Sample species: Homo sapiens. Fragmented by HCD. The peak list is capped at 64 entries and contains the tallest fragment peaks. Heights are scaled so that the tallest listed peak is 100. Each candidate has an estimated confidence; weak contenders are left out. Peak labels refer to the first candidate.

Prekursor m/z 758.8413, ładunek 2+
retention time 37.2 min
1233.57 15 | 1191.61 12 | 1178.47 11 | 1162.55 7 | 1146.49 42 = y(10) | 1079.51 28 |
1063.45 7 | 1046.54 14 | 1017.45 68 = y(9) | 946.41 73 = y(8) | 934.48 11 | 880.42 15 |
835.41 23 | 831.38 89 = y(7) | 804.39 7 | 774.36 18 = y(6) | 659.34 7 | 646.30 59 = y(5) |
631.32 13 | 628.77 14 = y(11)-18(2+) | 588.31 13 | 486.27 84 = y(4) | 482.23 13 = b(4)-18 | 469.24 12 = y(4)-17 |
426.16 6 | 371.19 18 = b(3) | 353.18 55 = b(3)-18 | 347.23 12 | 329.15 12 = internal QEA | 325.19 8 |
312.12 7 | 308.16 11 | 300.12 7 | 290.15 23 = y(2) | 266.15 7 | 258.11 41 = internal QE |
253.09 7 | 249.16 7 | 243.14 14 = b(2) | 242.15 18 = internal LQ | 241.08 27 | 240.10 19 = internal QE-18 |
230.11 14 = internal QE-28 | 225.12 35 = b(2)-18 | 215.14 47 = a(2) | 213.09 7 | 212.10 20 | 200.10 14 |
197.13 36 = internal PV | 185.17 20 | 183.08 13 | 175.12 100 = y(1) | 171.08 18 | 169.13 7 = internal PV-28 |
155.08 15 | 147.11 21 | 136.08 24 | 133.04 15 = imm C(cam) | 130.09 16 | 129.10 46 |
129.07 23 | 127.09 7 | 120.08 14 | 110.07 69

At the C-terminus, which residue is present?
The residue is arginine (R).

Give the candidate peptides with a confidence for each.
ELQEADGQC(+57.02)PVDR (prob. 0.99)

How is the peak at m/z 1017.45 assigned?
m/z 1017.45: y(9), the last 9 residues (ADGQCPVDR), charge 1+.

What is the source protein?
Lysophosphatidic acid phosphatase type 6 (ACP6, Q9NPH0), residues 33 to 45.

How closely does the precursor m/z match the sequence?
By calculation the m/z is 758.8385, which means an error of +3.7 ppm.